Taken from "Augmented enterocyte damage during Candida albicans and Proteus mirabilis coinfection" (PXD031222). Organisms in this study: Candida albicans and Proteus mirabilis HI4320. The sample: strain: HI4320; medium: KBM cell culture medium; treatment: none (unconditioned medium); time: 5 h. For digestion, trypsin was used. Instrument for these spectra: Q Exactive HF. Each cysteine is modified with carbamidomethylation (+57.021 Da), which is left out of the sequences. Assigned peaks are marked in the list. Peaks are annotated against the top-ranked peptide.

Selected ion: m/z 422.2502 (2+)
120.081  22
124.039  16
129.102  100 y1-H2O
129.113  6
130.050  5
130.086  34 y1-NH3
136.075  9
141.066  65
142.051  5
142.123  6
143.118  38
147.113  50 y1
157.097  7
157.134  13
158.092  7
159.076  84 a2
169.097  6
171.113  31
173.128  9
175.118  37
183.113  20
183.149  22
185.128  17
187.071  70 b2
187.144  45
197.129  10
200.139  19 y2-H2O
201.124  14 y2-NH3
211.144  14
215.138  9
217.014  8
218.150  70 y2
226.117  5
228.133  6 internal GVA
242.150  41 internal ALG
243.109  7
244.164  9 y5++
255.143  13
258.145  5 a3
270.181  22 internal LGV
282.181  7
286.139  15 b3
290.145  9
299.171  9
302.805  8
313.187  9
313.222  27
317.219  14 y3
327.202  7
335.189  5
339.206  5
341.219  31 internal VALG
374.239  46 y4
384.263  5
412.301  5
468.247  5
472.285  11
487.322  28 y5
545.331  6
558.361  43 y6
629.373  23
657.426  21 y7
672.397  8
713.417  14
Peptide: GEVALGVAK - firm
Modified residues: none; Chemical formula: C37H66N10O12; Calculated mass: 842.4862 Da; Error: -0.4 ppm; Matched intensity: 54%; Cleavages seen: 7 of 8; Protein's organism: Proteus mirabilis; Precursor neutral mass: 842.486 Da; Order not fixed by the main ion series: G1-E2